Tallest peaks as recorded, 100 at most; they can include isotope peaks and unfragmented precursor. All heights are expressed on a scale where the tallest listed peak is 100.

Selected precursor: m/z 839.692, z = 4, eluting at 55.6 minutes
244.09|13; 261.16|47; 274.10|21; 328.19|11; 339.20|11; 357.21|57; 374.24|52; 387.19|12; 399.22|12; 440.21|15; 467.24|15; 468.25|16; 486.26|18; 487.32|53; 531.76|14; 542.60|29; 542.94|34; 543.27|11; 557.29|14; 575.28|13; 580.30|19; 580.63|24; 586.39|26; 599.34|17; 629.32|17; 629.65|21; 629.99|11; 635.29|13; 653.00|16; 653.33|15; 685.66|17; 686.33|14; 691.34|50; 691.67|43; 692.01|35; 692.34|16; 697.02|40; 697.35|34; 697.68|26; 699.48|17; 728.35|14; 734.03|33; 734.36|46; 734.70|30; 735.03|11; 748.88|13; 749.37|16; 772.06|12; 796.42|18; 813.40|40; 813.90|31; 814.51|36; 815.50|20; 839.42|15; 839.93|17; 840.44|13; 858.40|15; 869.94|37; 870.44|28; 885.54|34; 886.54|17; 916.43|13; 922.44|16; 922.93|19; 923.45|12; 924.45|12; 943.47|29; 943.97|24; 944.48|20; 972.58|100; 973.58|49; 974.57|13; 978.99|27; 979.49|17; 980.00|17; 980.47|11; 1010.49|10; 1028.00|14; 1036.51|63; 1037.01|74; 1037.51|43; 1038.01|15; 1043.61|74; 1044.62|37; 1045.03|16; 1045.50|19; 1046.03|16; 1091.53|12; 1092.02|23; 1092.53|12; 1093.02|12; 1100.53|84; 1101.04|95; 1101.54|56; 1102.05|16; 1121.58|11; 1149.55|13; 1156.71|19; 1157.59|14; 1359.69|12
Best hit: KLDPNLDHESPLHELFADQLASADLVILNK
Match probability: 0.99
PTMs: none; Molecular formula: C150H239N39O48; Monoisotopic mass: 3354.7460 Da; Matched intensity: 79%; Backbone bonds with an ion: 22 of 29
Identified fragments: 244.09 (internal-DQ); 261.16 (y(2)); 274.10 (internal-SAD); 328.19 (internal-DLV); 339.20 (b(3)-H2O); 357.21 (b(3)); 374.24 (y(3)); 387.19 (internal-SADL); 399.22 (internal-ADLV); 440.21 (internal-LDPN); 467.24 (b(8)++); 487.32 (y(4)); 531.76 (b(9)++); 542.60 (b(14)+++); 542.94 (b(14)+++ isotope); 543.27 (b(14)+++ 2nd isotope); 575.28 (b(10)++); 580.30 (b(15)+++); 580.63 (b(15)+++ isotope); 586.39 (y(5)); 629.32 (b(16)+++); 629.65 (b(16)+++ isotope); 629.99 (b(16)+++ 2nd isotope); 653.00 (b(17)+++); 653.33 (b(17)+++ isotope); 691.34 (b(18)+++); 691.67 (b(18)+++ isotope); 692.01 (b(18)+++ 2nd isotope); 692.34 (b(18)+++ 3rd isotope); 699.48 (y(6)); 734.03 (b(19)+++); 734.36 (b(19)+++ isotope); 734.70 (b(19)+++ 2nd isotope); 735.03 (b(19)+++ 3rd isotope); 748.88 (b(13)++); 796.42 (b(7)); 813.40 (b(14)++); 813.90 (b(14)++ isotope); 814.51 (y(7)); 869.94 (b(15)++); 870.44 (b(15)++ isotope); 885.54 (y(8)); 886.54 (y(8) isotope); 943.47 (b(16)++); 943.97 (b(16)++ isotope); 944.48 (b(16)++ 2nd isotope); 972.58 (y(9)); 973.58 (y(9) isotope); 978.99 (b(17)++); 979.49 (b(17)++ isotope); 980.00 (b(17)++ 2nd isotope); 1028.00 (b(18)-NH3++); 1036.51 (b(18)++); 1037.01 (b(18)++ isotope); 1037.51 (b(18)++ 2nd isotope); 1038.01 (b(18)++ 3rd isotope); 1043.61 (y(10)); 1044.62 (y(10) isotope); 1045.50 (b(9)-NH3); 1091.53 (b(19)-H2O++); 1092.02 (b(19)-NH3++); 1092.53 (b(19)-NH3++ isotope); 1093.02 (b(19)-NH3++ 2nd isotope); 1100.53 (b(19)++); 1101.04 (b(19)++ isotope); 1101.54 (b(19)++ 2nd isotope); 1149.55 (b(10)); 1359.69 (b(12))

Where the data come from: Peptides were generated by digestion with trypsin. For these measurements the instrument was Q Exactive.